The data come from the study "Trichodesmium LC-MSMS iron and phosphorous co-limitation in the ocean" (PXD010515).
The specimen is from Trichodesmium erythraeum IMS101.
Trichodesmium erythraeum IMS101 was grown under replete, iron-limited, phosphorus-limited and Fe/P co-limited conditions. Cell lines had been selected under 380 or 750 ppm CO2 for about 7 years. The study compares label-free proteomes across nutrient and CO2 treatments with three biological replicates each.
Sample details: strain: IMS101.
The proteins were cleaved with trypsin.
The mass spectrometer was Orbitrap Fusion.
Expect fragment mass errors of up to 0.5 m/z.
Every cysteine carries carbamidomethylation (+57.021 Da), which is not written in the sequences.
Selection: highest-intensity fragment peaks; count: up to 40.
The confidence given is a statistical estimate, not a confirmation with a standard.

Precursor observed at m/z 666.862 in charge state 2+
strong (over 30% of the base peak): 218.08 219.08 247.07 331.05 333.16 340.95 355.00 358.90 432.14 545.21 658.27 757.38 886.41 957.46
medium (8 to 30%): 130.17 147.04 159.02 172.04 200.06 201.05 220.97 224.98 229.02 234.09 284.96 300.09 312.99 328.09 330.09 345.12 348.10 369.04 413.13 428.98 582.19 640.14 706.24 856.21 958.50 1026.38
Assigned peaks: y1+ +K = 147.04; y2+ +A = 218.08; y3+ +D = 333.16; y4+ +V = 432.14; y5+ +L = 545.21; y6+ +I = 658.27; y6++ = 330.09; y7+ +V = 757.38; y8+ +E = 886.41; y9+ +A = 957.46; b2+ +GN = 172.04; b3+ +G = 229.02; y2-H2O+ = 200.06; b5-H2O+ = 428.98; a4+ = 348.10; a3+ or y2-NH3+ = 201.05; y9+ M+1 = 958.50
Top hit: GNGFAEVILVDAK (99%)
Mods: none | Formula: C60H97N15O19 | Share of listed intensity explained: 42% | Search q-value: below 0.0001 | Source protein: Transketolase, central region (Tery_4645, Q10VV8) | Order taken from the database: G1-N2